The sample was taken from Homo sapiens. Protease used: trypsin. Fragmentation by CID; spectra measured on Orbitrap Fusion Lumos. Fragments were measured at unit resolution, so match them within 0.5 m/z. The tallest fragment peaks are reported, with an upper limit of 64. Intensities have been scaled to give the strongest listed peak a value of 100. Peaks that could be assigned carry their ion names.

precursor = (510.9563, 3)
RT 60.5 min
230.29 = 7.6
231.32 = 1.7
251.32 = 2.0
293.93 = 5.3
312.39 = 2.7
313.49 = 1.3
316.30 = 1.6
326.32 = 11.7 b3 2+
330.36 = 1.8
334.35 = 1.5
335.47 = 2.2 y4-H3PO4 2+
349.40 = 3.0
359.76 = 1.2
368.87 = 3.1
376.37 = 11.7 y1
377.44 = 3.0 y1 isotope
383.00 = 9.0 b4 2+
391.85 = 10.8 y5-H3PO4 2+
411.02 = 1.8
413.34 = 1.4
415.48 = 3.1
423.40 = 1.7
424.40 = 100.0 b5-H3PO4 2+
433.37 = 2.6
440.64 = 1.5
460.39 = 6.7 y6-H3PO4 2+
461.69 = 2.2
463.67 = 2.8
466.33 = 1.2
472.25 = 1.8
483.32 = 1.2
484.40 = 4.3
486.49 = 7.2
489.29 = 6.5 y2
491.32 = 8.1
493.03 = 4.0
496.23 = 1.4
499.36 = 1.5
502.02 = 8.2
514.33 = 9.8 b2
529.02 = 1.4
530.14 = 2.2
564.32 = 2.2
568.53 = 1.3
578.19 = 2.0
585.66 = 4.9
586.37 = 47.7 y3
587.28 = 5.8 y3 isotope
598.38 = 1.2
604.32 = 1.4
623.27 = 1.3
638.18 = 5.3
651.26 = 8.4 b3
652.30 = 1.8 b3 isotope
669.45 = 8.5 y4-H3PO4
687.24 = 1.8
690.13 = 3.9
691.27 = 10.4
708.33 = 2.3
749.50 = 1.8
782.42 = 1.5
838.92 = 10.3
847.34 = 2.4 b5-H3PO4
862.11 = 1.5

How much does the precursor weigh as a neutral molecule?
The expression (m/z − 1.00728) × 3 evaluates to 1529.847 Da.

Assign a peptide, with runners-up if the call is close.
1. (tmt)-FHHLT(ph)PLK(tmt) | almost certain, 99%

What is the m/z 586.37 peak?
At m/z 586.37 the ion is y3, which denotes the last 3 residues (PLK), charge 1+.